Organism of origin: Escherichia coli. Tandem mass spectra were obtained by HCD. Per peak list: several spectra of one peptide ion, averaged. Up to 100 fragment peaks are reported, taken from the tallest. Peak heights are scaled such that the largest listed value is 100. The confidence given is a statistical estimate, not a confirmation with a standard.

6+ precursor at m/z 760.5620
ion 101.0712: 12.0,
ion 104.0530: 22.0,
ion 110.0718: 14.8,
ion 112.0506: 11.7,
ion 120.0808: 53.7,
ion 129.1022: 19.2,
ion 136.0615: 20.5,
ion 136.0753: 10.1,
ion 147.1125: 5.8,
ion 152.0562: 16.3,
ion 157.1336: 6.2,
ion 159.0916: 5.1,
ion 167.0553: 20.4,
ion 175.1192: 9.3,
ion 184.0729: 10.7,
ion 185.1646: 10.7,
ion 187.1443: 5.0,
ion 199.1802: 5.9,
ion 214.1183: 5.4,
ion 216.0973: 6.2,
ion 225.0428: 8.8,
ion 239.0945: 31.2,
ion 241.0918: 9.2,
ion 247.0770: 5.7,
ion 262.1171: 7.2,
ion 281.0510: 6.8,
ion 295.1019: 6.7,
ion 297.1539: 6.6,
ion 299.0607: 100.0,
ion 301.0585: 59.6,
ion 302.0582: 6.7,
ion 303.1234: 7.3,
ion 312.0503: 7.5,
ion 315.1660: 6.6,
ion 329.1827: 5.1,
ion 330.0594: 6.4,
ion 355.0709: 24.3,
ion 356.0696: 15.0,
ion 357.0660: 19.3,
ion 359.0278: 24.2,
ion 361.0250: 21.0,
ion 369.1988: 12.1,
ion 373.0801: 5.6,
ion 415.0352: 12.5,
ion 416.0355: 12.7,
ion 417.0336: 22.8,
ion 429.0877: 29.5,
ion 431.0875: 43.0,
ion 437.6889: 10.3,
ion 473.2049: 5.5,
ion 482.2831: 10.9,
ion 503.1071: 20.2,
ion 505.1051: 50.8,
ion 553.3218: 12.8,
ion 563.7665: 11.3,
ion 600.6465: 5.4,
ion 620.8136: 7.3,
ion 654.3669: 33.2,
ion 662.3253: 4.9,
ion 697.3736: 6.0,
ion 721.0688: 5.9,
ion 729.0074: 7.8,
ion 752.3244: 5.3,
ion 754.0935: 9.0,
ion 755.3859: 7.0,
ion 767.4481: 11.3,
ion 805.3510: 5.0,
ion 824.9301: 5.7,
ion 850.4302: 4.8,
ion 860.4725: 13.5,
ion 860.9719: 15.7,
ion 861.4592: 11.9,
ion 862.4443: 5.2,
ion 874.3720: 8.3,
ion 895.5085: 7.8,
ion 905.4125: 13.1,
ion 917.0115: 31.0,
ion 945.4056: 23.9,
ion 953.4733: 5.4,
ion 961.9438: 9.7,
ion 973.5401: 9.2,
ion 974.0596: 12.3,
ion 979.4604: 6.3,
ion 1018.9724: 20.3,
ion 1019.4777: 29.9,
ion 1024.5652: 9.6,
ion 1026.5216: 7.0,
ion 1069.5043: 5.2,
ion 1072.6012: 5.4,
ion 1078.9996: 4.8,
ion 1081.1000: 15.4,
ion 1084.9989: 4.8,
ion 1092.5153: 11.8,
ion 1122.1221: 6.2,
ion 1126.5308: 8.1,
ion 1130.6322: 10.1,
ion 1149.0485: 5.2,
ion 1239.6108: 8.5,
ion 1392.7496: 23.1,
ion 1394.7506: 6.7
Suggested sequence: MDGNKQEAALGAGAAHSEALN(deam)FIVN(deam)TILAQKPELSAQLTAIGHR
Certainty: 0.90
Molecular formula: C197H321N57O65S; Matched intensity: 31%; Cleavages seen: 19 of 43; Source protein: Acetate kinase (ackA, P0A6A3); Location: 48-91; Organism: Escherichia coli
What each peak is: immonium F (120.08) | y6 (654.37) | y17(2+) (917.01) | b21(2+) (1019.48) | b9 (945.41) | y13 (1392.75) | immonium M (104.05) | y16(2+) iso1 (860.97) | immonium H (110.07) | y16(2+) (860.47) | b19(2+) (905.41) | y5 (553.32) | y3 (369.20) | immonium Q (101.07) | y16(2+) iso2 (861.46) | y7 (767.45) | y4 (482.28) | b8(2+) (437.69) | b20(2+) (961.94) | y1 (175.12) | y18(2+) (973.54) | b8 (874.37) | b22(3+) (729.01) | y8 (895.51) | y21-H2O(2+) (1122.12) | b2 (247.08) | b9(2+) (473.20) | y20-H2O(2+) (1072.60) | b17(2+) (805.35)